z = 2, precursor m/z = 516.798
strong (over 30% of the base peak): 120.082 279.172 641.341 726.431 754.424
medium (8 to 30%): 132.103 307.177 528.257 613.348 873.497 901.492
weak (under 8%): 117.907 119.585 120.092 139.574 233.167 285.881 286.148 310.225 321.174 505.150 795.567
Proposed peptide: ERQNLIFL [99%]
PTMs: none
Theoretical neutral mass: 1031.5764 Da
Intensity explained: 88%
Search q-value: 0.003
Cleavage: one end was not made by the enzyme
Order not fixed by the main ion series: E1-N4
Fragment ions:
- 132.103: y1+
- 279.172: y2+
- 528.257: b4+
- 641.341: b5+
- 321.174: b5++
- 754.424: b6+
- 901.492: b7+
- 613.348: a5+
- 726.431: a6+
- 873.497: a7+
- 120.082: immonium F

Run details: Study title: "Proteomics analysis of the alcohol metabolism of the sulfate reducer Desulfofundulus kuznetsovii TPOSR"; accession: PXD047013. The sample was prepared from Desulfofundulus sp. TPOSR. The sample: strain: TPOSR (DSM 110707); genome: GCF_011393055.1; material: cells; treatment: methanol (20 mM) as electron donor; time: mid-exponential phase. The digestion used trypsin. Note that the data were acquired on Orbitrap Exploris 480 with HCD fragmentation.